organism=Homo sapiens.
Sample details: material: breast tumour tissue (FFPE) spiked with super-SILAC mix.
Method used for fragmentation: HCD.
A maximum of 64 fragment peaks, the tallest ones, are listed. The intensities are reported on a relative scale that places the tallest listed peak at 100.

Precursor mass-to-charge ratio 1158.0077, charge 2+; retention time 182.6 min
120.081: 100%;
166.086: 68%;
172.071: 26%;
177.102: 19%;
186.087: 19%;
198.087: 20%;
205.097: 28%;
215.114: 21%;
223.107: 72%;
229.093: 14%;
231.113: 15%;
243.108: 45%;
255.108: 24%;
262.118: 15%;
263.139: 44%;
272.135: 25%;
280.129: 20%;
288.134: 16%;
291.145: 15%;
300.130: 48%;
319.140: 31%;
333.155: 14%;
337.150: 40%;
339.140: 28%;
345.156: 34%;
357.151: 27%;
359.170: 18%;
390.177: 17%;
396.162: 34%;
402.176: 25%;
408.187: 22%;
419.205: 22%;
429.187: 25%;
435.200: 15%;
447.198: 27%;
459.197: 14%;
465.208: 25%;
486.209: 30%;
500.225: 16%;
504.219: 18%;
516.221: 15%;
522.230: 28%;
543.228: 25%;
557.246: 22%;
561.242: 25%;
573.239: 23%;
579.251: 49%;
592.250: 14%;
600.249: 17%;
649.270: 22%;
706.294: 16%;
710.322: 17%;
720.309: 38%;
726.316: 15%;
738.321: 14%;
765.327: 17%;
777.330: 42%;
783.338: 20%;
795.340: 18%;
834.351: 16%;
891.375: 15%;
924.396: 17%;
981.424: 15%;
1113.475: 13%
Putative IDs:
  FGAGAGGGYGFGGGAGSGFGFGGGAGGGF: high
Modifications: none
Formula: C105H135N29O32
Theoretical neutral mass: 2313.9828 Da
From protein: Keratin, type II cytoskeletal 5 (KRT5, P13647)
Taxon: Homo sapiens
Measured neutral mass: 2314.001 Da
Order not fixed by the main ion series: F1-G2, A3-G4, A5-Y9, F11-G14, A15-F19
Explained peaks: 166.086 (y1), 223.107 (y2), 280.129 (y3), 337.150 (y4), 408.187 (y5), 465.208 (y6), 522.230 (y7), 579.251 (y8), 726.316 (y9), 783.338 (y10), 205.097 (b2), 333.155 (b4), 738.321 (b9), 795.340 (b10), 1113.475 (b14), 262.118 (y3-H2O), 319.140 (y4-H2O), 500.225 (b7-H2O), 557.246 (b8-H2O), 720.309 (b9-H2O), 777.330 (b10-H2O), 924.396 (b11-H2O), 981.424 (b12-H2O), 177.102 (a2), 710.322 (a9), 172.071 (int. GGG), 186.087 (int. GAG), 243.108 (int. GAGG), 120.081 (immonium F)